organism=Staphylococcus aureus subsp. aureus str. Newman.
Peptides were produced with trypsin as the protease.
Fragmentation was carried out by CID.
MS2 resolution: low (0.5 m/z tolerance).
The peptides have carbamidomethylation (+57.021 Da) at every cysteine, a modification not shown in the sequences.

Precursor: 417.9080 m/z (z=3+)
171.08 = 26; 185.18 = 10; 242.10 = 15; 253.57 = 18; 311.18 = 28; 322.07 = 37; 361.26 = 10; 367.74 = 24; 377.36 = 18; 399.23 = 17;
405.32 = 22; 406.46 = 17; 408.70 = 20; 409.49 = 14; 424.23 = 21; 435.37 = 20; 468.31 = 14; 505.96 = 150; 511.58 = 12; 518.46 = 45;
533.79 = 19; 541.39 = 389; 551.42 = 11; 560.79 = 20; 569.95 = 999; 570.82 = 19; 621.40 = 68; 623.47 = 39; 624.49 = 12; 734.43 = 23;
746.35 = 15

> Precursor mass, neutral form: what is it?
Multiplying (m/z − 1.00728) by 3 gives a neutral mass of 1250.702 Da.

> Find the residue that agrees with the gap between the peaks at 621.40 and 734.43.
A gap of 113.03 fits leucine or isoleucine (L/I), residue mass 113.08.

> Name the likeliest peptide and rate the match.
IGAYLIDAIHR(+10.01)
Chance of being right: 99%

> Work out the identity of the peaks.
171.08 (b2), 311.18 (y5 2+), 322.07 (y2), 367.74 (y6 2+), 405.32 (b4), 424.23 (y7 2+), 435.37 (y3), 505.96 (y8 2+), 518.46 (b5), 541.39 (y9 2+), 560.79 (y10-H2O 2+), 569.95 (y10 2+), 621.40 (y5), 734.43 (y6)

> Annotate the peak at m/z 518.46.
The annotation at m/z 518.46 is b5, which stands for the first 5 residues (IGAYL), charge 1+.

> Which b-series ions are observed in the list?
b2, b4 and b5.

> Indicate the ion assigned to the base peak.
The annotation at m/z 569.95 is y10 2+, which stands for the last 10 residues (GAYLIDAIHR), charge 2+.

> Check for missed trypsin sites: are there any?
No.